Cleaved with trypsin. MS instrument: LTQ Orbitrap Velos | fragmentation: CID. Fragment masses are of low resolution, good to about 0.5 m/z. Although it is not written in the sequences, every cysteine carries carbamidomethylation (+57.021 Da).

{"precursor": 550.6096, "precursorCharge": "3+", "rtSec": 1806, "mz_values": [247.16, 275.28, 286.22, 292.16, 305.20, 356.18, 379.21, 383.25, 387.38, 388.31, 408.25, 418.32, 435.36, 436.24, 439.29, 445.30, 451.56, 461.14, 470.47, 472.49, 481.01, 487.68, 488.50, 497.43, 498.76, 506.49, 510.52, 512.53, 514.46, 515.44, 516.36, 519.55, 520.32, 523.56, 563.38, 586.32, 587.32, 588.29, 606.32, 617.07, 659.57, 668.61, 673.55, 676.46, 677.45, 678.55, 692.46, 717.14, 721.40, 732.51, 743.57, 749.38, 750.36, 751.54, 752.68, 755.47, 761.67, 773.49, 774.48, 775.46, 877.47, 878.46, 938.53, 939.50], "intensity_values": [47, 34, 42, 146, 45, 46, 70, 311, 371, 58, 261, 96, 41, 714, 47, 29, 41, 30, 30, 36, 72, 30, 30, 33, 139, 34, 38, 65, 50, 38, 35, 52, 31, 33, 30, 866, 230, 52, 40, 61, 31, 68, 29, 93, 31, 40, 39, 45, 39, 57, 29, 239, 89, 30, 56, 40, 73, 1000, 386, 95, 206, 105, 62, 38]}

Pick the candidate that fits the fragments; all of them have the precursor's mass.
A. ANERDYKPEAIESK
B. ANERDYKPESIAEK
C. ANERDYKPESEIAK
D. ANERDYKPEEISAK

Pick D, ANERDYKPEEISAK. b and y ions that find a matching peak: 13 for A, 12 for B, 13 for C and 17 for D.

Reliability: secure, 99%
Labelled peaks:
- y(3), 305.20
- y(4), 418.32
- y(6), 676.46
- y(7), 773.49
- y(7)(2+), 387.38
- b(5), 586.32
- b(6), 749.38
- b(7), 877.47
- b(7)(2+), 439.29
- b(5) isotope, 587.32
- y(6) isotope, 677.45
- b(6) isotope, 750.36
- y(7) isotope, 774.48
- b(7) isotope, 878.46